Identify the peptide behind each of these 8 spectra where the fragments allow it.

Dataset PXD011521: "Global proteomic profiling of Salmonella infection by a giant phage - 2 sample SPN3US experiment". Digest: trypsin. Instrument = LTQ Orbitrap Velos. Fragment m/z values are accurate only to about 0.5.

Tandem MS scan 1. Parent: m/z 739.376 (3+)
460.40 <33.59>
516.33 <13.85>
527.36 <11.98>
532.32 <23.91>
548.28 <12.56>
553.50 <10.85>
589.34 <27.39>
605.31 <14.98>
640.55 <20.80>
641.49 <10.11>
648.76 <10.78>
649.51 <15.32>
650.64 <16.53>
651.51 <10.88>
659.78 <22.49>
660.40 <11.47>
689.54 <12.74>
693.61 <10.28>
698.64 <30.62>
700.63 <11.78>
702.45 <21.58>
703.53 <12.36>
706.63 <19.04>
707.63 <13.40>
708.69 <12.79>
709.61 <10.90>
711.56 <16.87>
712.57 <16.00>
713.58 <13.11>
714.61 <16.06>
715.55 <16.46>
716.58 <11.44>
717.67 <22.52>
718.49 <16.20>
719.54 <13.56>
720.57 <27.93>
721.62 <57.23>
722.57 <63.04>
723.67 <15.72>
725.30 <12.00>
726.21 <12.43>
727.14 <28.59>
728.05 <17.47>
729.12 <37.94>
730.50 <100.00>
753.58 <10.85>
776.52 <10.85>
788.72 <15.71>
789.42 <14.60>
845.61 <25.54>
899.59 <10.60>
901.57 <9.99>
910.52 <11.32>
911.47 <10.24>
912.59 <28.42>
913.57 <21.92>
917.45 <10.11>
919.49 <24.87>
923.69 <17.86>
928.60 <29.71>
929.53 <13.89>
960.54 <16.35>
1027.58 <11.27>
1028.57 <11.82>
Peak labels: {"919.49": "y8", "460.40": "y8++", "753.58": "y14++", "845.61": "y16++ +IA", "923.69": "y18++ +GV", "527.36": "b6", "711.56": "b8 +IA", "649.51": "b14++"}
Rank 1: GEAIGVIAAQ(deam)SIGEP(ox)GTQLTMR [low]; alternatively GEAIGVIAAQ(deam)SIGEPGTQLTM(ox)R [very low]
Same sequence; the site is what is uncertain.

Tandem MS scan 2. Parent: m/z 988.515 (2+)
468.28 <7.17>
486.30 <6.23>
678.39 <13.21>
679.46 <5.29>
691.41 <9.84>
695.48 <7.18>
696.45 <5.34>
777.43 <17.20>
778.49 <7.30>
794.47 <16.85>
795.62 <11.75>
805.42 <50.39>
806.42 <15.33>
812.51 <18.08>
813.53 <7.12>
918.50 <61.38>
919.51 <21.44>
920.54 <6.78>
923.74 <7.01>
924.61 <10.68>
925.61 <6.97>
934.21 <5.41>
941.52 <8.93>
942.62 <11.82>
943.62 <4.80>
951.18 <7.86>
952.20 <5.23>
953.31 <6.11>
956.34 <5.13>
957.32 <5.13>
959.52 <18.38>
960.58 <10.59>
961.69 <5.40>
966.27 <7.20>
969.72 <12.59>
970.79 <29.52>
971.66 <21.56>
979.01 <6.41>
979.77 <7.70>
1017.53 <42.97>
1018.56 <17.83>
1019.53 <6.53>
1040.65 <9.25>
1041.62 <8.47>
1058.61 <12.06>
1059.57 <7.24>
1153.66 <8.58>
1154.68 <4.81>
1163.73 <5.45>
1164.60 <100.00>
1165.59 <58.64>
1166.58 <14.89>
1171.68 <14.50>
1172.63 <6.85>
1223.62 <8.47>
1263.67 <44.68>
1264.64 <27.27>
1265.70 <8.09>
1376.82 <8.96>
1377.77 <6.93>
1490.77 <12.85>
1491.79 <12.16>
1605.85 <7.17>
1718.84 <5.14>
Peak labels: {"691.41": "y5", "805.42": "y6 +N", "918.50": "y7 +I", "1017.53": "y8 +V", "1164.60": "y9 +F", "1263.67": "y10 +V", "1376.82": "y11 +L", "1490.77": "y12 +N", "1605.85": "y13 +D", "1718.84": "y14 +L", "486.30": "b4", "812.51": "b7 +NLV", "959.52": "b8 +F", "1058.61": "b9 +V", "1171.68": "b10 +I", "468.28": "b4-H2O", "695.48": "b6-H2O", "794.47": "b7-H2O", "941.52": "b8-H2O", "1040.65": "b9-H2O", "1153.66": "b10-H2O", "979.77": "precursor-H2O++", "806.42": "y6 M+1", "813.53": "b7 M+1", "919.51": "y7 M+1", "960.58": "b8 M+1", "1018.56": "y8 M+1", "1059.57": "b9 M+1", "1165.59": "y9 M+1", "1172.63": "b10 M+1", "1264.64": "y10 M+1", "1377.77": "y11 M+1", "1491.79": "y12 M+1"}
Rank 1: EKLDNLVFVINC(cam)NLQ(deam)R [low]; alternatively EKLDNLVFVINC(cam)N(deam)LQR [low]
Same sequence; the site is what is uncertain.

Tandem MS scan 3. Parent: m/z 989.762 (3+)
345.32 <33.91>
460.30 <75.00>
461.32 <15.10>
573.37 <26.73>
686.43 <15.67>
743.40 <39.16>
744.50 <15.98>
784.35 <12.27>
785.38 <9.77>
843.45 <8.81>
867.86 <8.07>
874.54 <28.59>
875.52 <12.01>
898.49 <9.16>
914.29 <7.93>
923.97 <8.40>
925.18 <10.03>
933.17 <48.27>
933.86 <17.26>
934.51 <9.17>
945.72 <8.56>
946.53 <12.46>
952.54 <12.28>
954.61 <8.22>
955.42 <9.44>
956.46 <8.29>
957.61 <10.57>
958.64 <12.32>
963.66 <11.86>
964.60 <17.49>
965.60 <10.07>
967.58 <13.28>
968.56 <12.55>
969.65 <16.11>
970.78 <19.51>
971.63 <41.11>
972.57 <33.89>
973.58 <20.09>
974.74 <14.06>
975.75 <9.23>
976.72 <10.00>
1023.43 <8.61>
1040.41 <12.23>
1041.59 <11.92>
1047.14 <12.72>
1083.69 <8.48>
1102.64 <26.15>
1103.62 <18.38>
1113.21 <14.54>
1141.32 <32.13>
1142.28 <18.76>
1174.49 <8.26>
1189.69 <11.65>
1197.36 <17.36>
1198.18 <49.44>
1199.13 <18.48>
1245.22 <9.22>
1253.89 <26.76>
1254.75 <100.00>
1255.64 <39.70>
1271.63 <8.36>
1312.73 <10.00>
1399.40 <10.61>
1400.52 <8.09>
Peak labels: {"345.32": "y3 +PTK", "460.30": "y4 +D", "573.37": "y5 +L", "686.43": "y6 +I", "743.40": "y7 +G", "874.54": "y8 +M", "1102.64": "y10 +ID", "784.35": "y14++", "1271.63": "b13", "867.86": "b17++", "933.17": "b18++ +M", "1113.21": "b21++ +IDM", "1141.32": "b22++ +G", "1198.18": "b23++ +I", "1254.75": "b24++ +L", "1023.43": "b11-H2O", "461.32": "y4 M+1", "744.50": "y7 M+1", "875.52": "y8 M+1", "1103.62": "y10 M+1"}
Rank 1: GGDGN(deam)YGYNAATEEYGNMIDMGILDPTK [low]; alternatively GGDGNYGYNAATEEYGN(deam)MIDMGILDPTK [very low]; alternatively GGDGNYGYN(deam)AATEEYGNMIDMGILDPTK [very low]
Same sequence; the site is what is uncertain.

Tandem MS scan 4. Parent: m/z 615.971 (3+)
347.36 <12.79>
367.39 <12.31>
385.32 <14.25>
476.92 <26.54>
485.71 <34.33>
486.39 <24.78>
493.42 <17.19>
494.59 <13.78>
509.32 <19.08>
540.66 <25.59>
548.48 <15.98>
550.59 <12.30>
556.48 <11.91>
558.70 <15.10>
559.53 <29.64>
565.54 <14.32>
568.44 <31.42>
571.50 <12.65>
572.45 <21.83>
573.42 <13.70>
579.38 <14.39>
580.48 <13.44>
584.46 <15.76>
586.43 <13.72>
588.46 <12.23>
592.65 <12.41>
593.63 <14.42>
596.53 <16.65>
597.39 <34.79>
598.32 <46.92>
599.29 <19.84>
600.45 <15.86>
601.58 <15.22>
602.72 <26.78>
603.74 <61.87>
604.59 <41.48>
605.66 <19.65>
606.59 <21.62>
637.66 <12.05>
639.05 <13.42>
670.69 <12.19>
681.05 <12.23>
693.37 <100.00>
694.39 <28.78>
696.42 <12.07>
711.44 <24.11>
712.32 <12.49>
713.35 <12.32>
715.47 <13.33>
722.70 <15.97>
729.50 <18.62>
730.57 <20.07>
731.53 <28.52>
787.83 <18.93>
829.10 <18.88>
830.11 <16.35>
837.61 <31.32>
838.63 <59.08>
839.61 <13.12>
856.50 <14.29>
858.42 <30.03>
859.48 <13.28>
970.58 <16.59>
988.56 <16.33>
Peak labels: {"509.32": "y5", "711.44": "y6 +W(ox)", "858.42": "y7 +F", "637.66": "y12++", "681.05": "y13++ +S", "731.53": "y14++ +T", "838.63": "y16++ +TI", "385.32": "b4", "486.39": "b5 +T", "715.47": "b8 +SAA", "988.56": "b11 +TTA", "568.44": "b12++ +F", "712.32": "y6 M+1", "859.48": "y7 M+1"}
Rank 1: GITITSAATTAFW(ox)SGM(ox)AK [high]
Elemental formula: C81H128N20O27S
Monoisotopic mass: 1844.8979 Da
Order not shown by the fragments: G1-I2, T3-I4, T9-A11, S14-K18

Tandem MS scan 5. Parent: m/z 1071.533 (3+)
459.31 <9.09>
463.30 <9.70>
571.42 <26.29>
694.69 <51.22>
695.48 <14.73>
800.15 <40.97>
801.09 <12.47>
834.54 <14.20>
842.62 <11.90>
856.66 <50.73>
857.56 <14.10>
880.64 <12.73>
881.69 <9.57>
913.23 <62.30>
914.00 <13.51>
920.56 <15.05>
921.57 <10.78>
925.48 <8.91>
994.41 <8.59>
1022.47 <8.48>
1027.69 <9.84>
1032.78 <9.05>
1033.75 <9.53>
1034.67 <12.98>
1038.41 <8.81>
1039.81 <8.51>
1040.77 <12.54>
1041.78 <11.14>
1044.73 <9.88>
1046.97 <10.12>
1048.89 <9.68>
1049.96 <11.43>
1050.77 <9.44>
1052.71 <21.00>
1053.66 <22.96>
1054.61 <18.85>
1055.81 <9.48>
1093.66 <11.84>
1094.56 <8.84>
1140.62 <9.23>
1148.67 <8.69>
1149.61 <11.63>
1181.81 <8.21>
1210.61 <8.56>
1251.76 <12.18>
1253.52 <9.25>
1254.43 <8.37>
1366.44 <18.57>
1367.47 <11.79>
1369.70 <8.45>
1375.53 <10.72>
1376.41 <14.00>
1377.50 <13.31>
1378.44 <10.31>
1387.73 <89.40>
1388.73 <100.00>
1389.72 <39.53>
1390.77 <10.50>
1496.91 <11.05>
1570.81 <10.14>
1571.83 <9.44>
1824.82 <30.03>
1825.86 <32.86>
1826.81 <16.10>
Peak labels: {"463.30": "y5", "920.56": "y9", "1033.75": "y10 +I", "1148.67": "y11 +D", "1387.73": "y14 +PAA", "694.69": "y14++", "459.31": "b4", "834.54": "b7 +PDY", "994.41": "b8 +C(cam)", "1093.66": "b9 +V", "1251.76": "b11 +SA", "800.15": "b14++ +AEM(ox)", "856.66": "b15++ +L", "1824.82": "b16 +I", "913.23": "b16++", "1032.78": "b19++ +PAA", "1375.53": "b25++", "1369.70": "y14-H2O", "1366.44": "b25-H2O++", "1570.81": "a14", "921.57": "y9 M+1", "1094.56": "b9 M+1", "1825.86": "b16 M+1"}
Rank 1: VVFLPDYC(cam)VSAAEM(ox)LIPAADISEQISTAGK as its M+1 isotope [high]
Elemental formula: C142H227N33O47S2
Monoisotopic mass: 3210.5829 Da
Order not shown by the fragments: V1-L4, P5-Y7, S10-A11, A12-M14, P17-A19, S22-I25, S26-K30

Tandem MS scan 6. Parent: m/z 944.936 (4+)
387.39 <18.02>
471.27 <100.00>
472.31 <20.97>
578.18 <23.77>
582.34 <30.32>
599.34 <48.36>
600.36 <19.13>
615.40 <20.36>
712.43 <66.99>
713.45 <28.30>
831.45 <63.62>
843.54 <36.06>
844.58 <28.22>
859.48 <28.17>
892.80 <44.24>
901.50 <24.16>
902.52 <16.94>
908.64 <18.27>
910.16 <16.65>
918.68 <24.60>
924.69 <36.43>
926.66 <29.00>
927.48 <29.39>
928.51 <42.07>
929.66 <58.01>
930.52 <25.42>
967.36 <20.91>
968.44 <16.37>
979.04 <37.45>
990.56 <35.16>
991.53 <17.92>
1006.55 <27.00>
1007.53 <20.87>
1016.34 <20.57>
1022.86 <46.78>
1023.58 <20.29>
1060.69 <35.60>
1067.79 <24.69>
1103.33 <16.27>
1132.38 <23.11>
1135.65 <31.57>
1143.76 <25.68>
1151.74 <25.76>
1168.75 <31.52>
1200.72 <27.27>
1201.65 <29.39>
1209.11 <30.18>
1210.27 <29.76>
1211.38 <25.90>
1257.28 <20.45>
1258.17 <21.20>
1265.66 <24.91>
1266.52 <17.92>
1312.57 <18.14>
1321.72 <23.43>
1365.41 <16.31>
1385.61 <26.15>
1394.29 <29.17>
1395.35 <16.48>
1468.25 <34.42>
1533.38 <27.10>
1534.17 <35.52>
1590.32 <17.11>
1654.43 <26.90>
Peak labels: {"471.27": "y5", "599.34": "y6 +Q", "712.43": "y7 +I", "843.54": "y8 +M", "990.56": "y9 +F", "578.18": "b5", "1151.74": "b21++", "1209.11": "b22++ +D", "1265.66": "b23++ +I", "1394.29": "b25++ +QE", "1533.38": "b27++ +FM", "582.34": "y6-NH3", "472.31": "y5 M+1", "600.36": "y6 M+1", "713.45": "y7 M+1", "991.53": "y9 M+1"}
Rank 1: YSMPVPM(ox)MNIINGGEHADN(deam)NVDIQEFMIQPVGAK [very low]; alternatively YSMPVPMMNIIN(deam)GGEHADNNVDIQEFM(ox)IQPVGAK [very low]; alternatively YSMPVPMM(ox)NIINGGEHADN(deam)NVDIQEFMIQPVGAK [very low]; alternatively YSMPVPMMN(deam)IINGGEHADNNVDIQEFM(ox)IQPVGAK [very low]
Same sequence; the site is what is uncertain.

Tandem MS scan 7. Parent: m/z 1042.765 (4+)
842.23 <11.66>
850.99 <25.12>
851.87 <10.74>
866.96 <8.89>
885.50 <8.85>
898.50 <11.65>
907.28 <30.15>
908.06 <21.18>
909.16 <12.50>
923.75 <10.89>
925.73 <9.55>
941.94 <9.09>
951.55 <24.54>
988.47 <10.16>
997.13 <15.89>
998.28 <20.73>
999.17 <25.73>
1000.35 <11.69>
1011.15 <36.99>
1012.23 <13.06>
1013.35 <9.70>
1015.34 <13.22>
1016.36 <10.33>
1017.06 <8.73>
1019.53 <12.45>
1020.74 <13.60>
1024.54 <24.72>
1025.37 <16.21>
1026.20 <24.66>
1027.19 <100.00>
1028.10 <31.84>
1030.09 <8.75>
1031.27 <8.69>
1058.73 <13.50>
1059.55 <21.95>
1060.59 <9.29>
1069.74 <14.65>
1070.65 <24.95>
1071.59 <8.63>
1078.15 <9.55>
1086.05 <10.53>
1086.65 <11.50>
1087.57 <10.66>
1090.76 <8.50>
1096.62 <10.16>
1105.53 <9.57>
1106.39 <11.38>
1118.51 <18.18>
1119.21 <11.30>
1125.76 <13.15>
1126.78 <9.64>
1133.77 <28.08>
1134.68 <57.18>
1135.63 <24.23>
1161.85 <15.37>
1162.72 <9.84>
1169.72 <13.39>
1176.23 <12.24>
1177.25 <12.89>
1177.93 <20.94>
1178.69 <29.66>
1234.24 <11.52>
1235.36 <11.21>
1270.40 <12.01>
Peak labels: {"1027.19": "y17++", "1134.68": "y20++ +GAS", "1270.40": "y23++ +AIS"}
Rank 1: LAVVSTANQDSPLM(ox)GEAISGASGYPILGLDVW(ox)EHAYYLK [very low]; alternatively LAVVSTANQDSPLM(ox)GEAISGASGYPILGLDVWEH(ox)AYYLK [very low]; alternatively LAVVSTANQDSPLM(ox)GEAISGASGYP(ox)ILGLDVWEHAYYLK [very low]
Same sequence; the site is what is uncertain.

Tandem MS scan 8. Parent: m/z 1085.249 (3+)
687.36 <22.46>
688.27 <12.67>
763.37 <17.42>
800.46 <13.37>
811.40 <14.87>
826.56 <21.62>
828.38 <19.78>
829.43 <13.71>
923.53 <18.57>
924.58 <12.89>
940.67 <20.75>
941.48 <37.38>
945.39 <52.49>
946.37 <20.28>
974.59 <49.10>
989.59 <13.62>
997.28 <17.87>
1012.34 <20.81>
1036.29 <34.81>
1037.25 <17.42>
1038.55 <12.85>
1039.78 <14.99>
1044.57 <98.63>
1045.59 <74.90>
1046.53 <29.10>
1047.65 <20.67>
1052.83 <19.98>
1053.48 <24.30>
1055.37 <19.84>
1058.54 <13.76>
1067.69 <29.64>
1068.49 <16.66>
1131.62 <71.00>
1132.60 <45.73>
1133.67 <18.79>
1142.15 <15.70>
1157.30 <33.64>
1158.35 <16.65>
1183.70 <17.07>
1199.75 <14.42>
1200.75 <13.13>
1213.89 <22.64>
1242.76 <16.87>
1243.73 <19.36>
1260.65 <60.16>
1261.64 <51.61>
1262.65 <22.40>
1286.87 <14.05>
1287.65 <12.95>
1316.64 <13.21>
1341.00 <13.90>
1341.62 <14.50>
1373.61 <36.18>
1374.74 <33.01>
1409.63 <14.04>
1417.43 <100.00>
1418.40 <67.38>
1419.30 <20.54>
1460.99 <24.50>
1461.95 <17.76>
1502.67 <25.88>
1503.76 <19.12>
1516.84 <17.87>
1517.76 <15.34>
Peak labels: {"687.36": "y6", "800.46": "y7 +I", "1044.57": "y9 +PF", "1131.62": "y10 +S", "1260.65": "y11 +E", "1373.61": "y12 +L", "1516.84": "y13 +E(me)", "1036.29": "y19++", "1157.30": "y21++ +NK", "1213.89": "y22++ +I", "1417.43": "y25++ +PYF", "945.39": "y25+++", "1460.99": "y26++ +S", "828.38": "b7", "1055.37": "b9 +IN", "1183.70": "b10 +K", "1409.63": "b12 +PE", "688.27": "y6 M+1", "1045.59": "y9 M+1", "1132.60": "y10 M+1", "1261.64": "y11 M+1", "1374.74": "y12 M+1", "1517.76": "y13 M+1"}
Rank 1: GYLSPYFINKPETGAVE(me)LESPFILLADKK [low]; alternatively GYLSPYFINKPE(me)TGAVELESPFILLADKK [very low]
Same sequence; the site is what is uncertain.